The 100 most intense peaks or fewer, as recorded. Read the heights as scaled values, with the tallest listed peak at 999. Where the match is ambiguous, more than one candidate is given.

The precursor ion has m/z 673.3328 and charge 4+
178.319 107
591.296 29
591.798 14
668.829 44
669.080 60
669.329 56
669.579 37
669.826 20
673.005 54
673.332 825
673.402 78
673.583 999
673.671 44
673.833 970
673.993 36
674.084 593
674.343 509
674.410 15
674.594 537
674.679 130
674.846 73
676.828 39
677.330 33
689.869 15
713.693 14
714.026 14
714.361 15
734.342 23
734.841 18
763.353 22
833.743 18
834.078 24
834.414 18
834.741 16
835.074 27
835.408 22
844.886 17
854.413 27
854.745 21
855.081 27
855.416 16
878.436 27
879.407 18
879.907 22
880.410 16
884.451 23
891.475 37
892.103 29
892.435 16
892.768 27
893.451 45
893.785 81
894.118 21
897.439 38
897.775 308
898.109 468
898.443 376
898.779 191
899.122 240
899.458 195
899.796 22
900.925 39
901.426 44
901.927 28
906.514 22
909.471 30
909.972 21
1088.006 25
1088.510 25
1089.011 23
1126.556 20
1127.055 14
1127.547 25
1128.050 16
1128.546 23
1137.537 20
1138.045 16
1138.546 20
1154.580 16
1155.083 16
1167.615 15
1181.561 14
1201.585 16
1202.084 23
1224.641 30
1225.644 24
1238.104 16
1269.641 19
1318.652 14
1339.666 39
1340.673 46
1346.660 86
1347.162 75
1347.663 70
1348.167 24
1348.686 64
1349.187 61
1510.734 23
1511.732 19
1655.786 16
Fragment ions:
591.296,z11++
591.798,z11++ 13C
668.829,precursor-H2O++++
669.080,precursor-NH3++++
669.329,precursor-NH3++++ 13C
669.579,precursor-NH3++++ 13C2
669.826,precursor-NH3++++ 13C3
673.332,precursor++++
673.583,precursor++++ 13C
673.833,precursor++++ 13C2
674.084,precursor++++ 13C3
676.828,z13++
677.330,z13++ 13C
713.693,y20+++
714.026,y20+++ 13C
714.361,y20+++ 13C2
734.342,z14++
734.841,z14++ 13C
854.413,c24+++
854.745,c24+++ 13C
855.081,c24+++ 13C2
855.416,c24+++ 13C3
897.439,precursor+++
900.925,z17++
901.426,z17++ 13C
901.927,z17++ 13C2
906.514,y8
1088.006,c20++
1088.510,c20++ 13C
1089.011,c20++ 13C2
1126.556,y21-H2O++
1127.055,y21-H2O++ 13C
1127.547,z21++
1128.050,z21++ 13C
1128.546,z21++ 13C2
1137.537,c21++
1138.045,c21++ 13C
1138.546,c21++ 13C2
1167.615,c10
1224.641,c11
1225.644,c11 13C
1510.734,c14
1511.732,c14 13C
Potential peptides: {"TATFMPKPLYGDNGSGM[Oxidation]HVHVSISK": "confident"}
Modifications: oxidation on M17
Theoretical neutral mass: 2689.2992 Da
Error: +1.1 ppm
Share of listed intensity explained: 49%
Bonds covered: 11 of 24
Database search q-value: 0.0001

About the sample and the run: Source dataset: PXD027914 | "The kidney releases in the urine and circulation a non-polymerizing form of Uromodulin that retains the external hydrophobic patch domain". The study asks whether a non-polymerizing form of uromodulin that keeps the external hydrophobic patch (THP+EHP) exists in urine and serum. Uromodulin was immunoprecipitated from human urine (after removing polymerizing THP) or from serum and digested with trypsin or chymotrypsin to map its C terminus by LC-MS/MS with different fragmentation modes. Conditions of this sample: organism: Homo sapiens; method: Orbitrap Fusion Lumos, trypsin digest, EThcD. Digestion enzyme: trypsin. Precursor fragmentation: EThcD.